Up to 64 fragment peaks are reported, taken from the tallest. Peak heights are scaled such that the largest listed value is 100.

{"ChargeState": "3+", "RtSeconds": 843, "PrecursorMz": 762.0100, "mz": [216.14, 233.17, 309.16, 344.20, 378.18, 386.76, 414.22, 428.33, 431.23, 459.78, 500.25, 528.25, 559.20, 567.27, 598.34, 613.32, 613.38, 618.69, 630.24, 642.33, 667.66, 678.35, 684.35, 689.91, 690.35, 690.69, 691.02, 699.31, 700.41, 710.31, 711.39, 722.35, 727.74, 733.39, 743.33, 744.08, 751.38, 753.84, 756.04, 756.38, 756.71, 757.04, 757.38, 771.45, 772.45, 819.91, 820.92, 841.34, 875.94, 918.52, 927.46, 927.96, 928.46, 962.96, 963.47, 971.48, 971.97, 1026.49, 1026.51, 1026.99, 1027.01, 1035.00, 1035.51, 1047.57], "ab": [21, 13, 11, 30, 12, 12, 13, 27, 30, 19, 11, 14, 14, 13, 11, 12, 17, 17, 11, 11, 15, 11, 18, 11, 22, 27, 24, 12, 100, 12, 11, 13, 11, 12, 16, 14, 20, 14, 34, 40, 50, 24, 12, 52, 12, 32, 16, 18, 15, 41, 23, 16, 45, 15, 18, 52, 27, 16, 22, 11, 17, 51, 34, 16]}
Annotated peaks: {"b2": 216.14, "b3": 344.20, "b4-NH3": 414.22, "b4": 431.23, "y8^2": 459.78, "b5-H2O": 500.25, "y5": 613.38, "y6": 700.41, "a7 or y19^3": 733.39, "b7-H2O": 743.33, "p-H2O^3": 756.38, "y7": 771.45, "y7 13C": 772.45, "y14^2": 819.91, "y8": 918.52, "y16^2": 927.46, "y18^2": 1035.00, "y9": 1047.57}
Candidates:
- SQQSSQDNTNFEFASSTLHR	90%
Modifications: none
Chemical formula: C94H142N30O37
Calculated monoisotopic mass: 2283.0152 Da
Precursor error: -3.1 ppm
Explained intensity: 39%
Protein match: SAGA complex subunit SPT3 (SPT3, P06844)
Residues: 266-285
Stretches of unproven order: S1-Q2, S5-Q6, D7-F11, S16-R20

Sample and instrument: Source organism: Saccharomyces cerevisiae. Experimental condition: strain: BY4741; material: isolated vacuoles; genotype: vps35 deletion; time: stationary phase. Digestion protease: trypsin. MS2 resolution: low (0.5 m/z tolerance).